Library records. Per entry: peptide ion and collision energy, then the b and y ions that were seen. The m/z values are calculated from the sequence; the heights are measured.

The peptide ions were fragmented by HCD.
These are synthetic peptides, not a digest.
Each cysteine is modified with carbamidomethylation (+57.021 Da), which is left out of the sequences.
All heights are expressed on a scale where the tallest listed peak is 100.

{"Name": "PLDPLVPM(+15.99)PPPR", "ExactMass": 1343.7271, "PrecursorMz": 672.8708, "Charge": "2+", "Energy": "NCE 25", "data": [[211.144, 19, "b2"], [326.171, 81, "b3"], [355.686, 2, "y6^2"], [423.224, 3, "b4"], [466.277, 10, "y4"], [510.289, 25, "y9^2"], [536.308, 12, "b5"], [567.802, 10, "y10^2"], [635.376, 48, "b6"], [710.365, 100, "y6"], [809.434, 15, "y7"], [879.464, 5, "b8"], [922.518, 6, "y8"], [1019.571, 74, "y9"], [1134.598, 37, "y10"], [1247.682, 3, "y11"]]}

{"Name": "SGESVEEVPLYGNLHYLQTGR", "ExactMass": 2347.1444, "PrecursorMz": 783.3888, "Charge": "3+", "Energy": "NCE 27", "data": [[145.061, 6, "b2"], [232.140, 1, "y2"], [274.103, 13, "b3"], [333.188, 2, "y3"], [361.135, 8, "b4"], [460.204, 4, "b5"], [461.247, 2, "y4"], [574.331, 4, "y5"], [579.804, 3, "y10^2"], [589.246, 2, "b6"], [661.336, 8, "y11^2"], [717.878, 3, "y12^2"], [737.394, 5, "y6"], [766.404, 100, "y13^2"], [815.939, 19, "y14^2"], [817.357, 3, "b8"], [874.453, 6, "y7"], [880.460, 11, "y15^2"], [944.981, 28, "y16^2"], [987.537, 2, "y8"], [994.515, 6, "y17^2"], [1038.031, 5, "y18^2"], [1101.580, 1, "y9"], [1158.601, 5, "y10"], [1321.665, 3, "y11"], [1531.802, 5, "y13"]]}

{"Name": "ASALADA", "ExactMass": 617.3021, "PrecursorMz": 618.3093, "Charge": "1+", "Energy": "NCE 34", "data": [[205.082, 27, "y2"], [230.114, 92, "b3"], [343.198, 100, "b4"], [389.203, 15, "y4"], [414.235, 62, "b5"], [529.262, 18, "b6"]]}

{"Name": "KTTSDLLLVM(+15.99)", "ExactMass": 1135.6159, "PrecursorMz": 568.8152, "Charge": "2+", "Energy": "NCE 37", "data": [[166.053, 100, "y1"], [265.122, 27, "y2"], [533.257, 8, "b5"], [646.341, 18, "b6"], [759.425, 33, "b7"], [872.509, 18, "b8"], [971.577, 3, "b9"]]}

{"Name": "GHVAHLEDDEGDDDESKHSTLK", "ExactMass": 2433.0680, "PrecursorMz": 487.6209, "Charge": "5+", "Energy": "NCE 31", "data": [[147.113, 24, "y1"], [195.088, 33, "b2"], [251.630, 7, "b5^2"], [260.197, 5, "y2"], [293.171, 3, "y5^2"], [294.156, 8, "b3"], [308.172, 10, "b6^2"], [348.849, 2, "y9^3"], [361.245, 3, "y3"], [365.193, 5, "b4"], [372.693, 14, "b7^2"], [387.191, 10, "y10^3"], [400.735, 10, "y7^2"], [425.533, 2, "y11^3"], [430.206, 21, "b8^2"], [448.277, 13, "y4"], [465.256, 7, "y8^2"], [487.720, 100, "b9^2"], [502.252, 18, "b5"], [522.770, 19, "y9^2"], [552.241, 17, "b10^2"], [580.283, 23, "y10^2"], [585.336, 14, "y5"], [615.336, 7, "b6"], [637.797, 13, "y11^2"], [666.307, 19, "y12^2"], [695.779, 2, "b13^2"], [713.430, 3, "y6"], [744.379, 6, "b7"], [800.462, 7, "y7"], [859.406, 3, "b8"], [974.433, 5, "b9"]]}

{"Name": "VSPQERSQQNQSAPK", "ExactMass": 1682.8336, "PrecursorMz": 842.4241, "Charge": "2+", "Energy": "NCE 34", "data": [[147.113, 13, "y1"], [187.108, 5, "b2"], [244.166, 100, "y2"], [315.203, 14, "y3"], [402.235, 8, "y4"], [530.293, 3, "y5"], [577.781, 2, "b10^2"], [641.810, 3, "b11^2"], [644.336, 2, "y6"], [685.326, 4, "b12^2"], [697.363, 3, "b6"], [749.374, 31, "y13^2"], [784.395, 3, "b7"], [792.890, 9, "y14^2"], [912.453, 5, "b8"], [987.485, 4, "y9"], [1040.512, 8, "b9"], [1143.587, 1, "y10"], [1154.555, 10, "b10"], [1282.613, 7, "b11"], [1369.646, 11, "b12"], [1440.683, 42, "b13"], [1497.740, 3, "y13"]]}

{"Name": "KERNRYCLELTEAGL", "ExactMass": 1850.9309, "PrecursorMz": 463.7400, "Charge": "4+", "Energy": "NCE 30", "data": [[132.102, 51, "y1"], [189.123, 38, "y2"], [260.160, 3, "y3"], [417.208, 7, "b9^3"], [454.903, 3, "b10^3"], [488.586, 8, "b11^3"], [531.600, 5, "b12^3"], [532.272, 2, "y13^3"], [560.788, 3, "b8^2"], [574.286, 1, "b14^3"], [625.309, 28, "b9^2"], [681.851, 32, "b10^2"], [732.377, 29, "y7"], [796.896, 100, "b12^2"], [797.904, 35, "y13^2"]]}

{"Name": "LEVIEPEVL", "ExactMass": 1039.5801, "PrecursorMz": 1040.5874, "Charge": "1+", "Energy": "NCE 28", "data": [[231.170, 6, "y2"], [243.134, 20, "b2"], [342.202, 37, "b3"], [360.213, 2, "y3"], [455.286, 12, "b4"], [457.266, 100, "y4"], [584.329, 17, "b5"], [586.308, 9, "y5"], [681.382, 4, "b6"], [699.392, 1, "y6"], [810.424, 6, "b7"], [909.493, 9, "b8"]]}

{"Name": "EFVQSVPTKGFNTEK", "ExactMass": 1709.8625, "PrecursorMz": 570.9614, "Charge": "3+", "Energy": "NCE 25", "data": [[147.113, 3, "y1"], [277.118, 16, "b2"], [376.187, 2, "b3"], [412.219, 2, "y7^2"], [462.743, 2, "y8^2"], [491.246, 1, "y4"], [511.269, 98, "y9^2"], [560.803, 22, "y10^2"], [604.320, 95, "y11^2"], [638.314, 1, "y5"], [668.349, 100, "y12^2"], [695.336, 8, "y6"], [717.883, 61, "y13^2"], [791.417, 4, "y14^2"], [823.431, 3, "y7"], [924.479, 3, "y8"], [1021.531, 20, "y9"], [1207.632, 2, "y11"]]}

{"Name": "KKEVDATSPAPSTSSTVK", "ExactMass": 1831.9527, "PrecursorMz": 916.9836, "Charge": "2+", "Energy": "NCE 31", "data": [[147.113, 16, "y1"], [246.181, 16, "y2"], [257.197, 36, "b2"], [347.229, 8, "y3"], [386.240, 21, "b3"], [434.261, 13, "y4"], [485.308, 23, "b4"], [521.293, 16, "y5"], [600.335, 38, "b5"], [622.341, 8, "y6"], [671.372, 22, "b6"], [709.373, 7, "y7"], [772.420, 30, "b7"], [794.397, 5, "b16^2"], [806.425, 76, "y8"], [843.931, 9, "b17^2"], [852.936, 24, "y17^2"], [859.452, 47, "b8"], [877.463, 12, "y9"], [956.505, 5, "b9"], [974.515, 100, "y10"], [1027.542, 35, "b10"], [1061.547, 53, "y11"], [1162.595, 38, "y12"], [1233.632, 38, "y13"], [1312.674, 5, "b13"], [1348.659, 35, "y14"], [1447.728, 19, "y15"], [1576.770, 12, "y16"]]}

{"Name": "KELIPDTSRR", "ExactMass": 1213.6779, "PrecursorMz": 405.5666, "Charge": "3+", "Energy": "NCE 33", "data": [[175.119, 24, "y1"], [258.145, 5, "b2"], [260.154, 49, "y4^2"], [317.667, 4, "y5^2"], [366.193, 100, "y6^2"], [371.229, 5, "b3"], [418.252, 3, "y3"], [422.735, 16, "y7^2"], [479.277, 30, "y8^2"], [484.313, 3, "b4"], [519.300, 12, "y4"], [543.799, 57, "y9^2"], [731.379, 36, "y6"]]}

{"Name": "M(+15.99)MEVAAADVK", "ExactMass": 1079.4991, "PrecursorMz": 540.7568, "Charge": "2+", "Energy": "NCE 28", "data": [[147.113, 14, "y1"], [246.181, 46, "y2"], [279.083, 59, "b2"], [361.208, 9, "y3"], [408.126, 57, "b3"], [432.245, 13, "y4"], [503.282, 27, "y5"], [507.194, 16, "b4"], [574.320, 77, "y6"], [578.231, 7, "b5"], [649.268, 4, "b6"], [673.388, 80, "y7"], [720.305, 2, "b7"], [802.430, 100, "y8"], [835.332, 7, "b8"], [933.471, 21, "y9"]]}

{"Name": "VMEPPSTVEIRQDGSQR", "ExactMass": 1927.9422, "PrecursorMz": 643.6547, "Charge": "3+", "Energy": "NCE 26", "data": [[231.116, 22, "b2"], [360.159, 9, "b3"], [447.231, 3, "y4"], [480.254, 4, "y8^2"], [544.776, 3, "y9^2"], [594.310, 3, "y10^2"], [644.834, 3, "y11^2"], [688.350, 5, "y12^2"], [736.876, 29, "y13^2"], [785.403, 100, "y14^2"], [841.412, 9, "b8"], [849.924, 54, "y15^2"], [915.444, 9, "y16^2"]]}